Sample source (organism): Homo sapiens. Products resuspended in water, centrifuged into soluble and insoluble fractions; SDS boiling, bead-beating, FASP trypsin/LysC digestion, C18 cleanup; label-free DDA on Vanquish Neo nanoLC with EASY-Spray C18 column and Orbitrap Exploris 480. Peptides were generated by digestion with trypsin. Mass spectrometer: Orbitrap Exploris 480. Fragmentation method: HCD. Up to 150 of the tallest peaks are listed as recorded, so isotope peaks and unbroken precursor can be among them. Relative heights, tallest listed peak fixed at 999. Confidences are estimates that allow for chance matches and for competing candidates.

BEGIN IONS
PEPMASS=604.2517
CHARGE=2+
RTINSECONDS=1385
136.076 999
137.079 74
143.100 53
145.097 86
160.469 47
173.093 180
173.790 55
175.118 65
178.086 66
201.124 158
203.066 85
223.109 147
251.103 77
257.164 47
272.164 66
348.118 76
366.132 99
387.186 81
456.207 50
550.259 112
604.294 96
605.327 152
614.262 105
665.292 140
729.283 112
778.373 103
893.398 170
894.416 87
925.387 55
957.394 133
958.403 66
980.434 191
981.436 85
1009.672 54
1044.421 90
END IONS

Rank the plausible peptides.
YSDIDYM(+15.99)ER [confident]

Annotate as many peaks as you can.
136.08	imm(Y)
980.43	y8-CH4SO
893.40	y7-CH4SO
223.11	a2
957.39	y7
550.26	y4-CH4SO
729.28	y5
614.26	y4
778.37	y6-CH4SO
366.13	b3
1044.42	y8
203.07	internal SD
981.44	y8-CH4SO iso1
251.10	b2
348.12	b3-H2O
137.08	imm(Y) iso1
958.40	y7 iso1
175.12	y1

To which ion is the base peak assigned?
The peak at m/z 136.076 is assigned to imm(Y), which represents the immonium ion of tyrosine.

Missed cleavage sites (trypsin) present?
Zero missed sites.

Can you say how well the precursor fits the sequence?
The expected m/z is 604.2504, making the error +2.1 ppm.

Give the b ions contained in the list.
b2 and b3.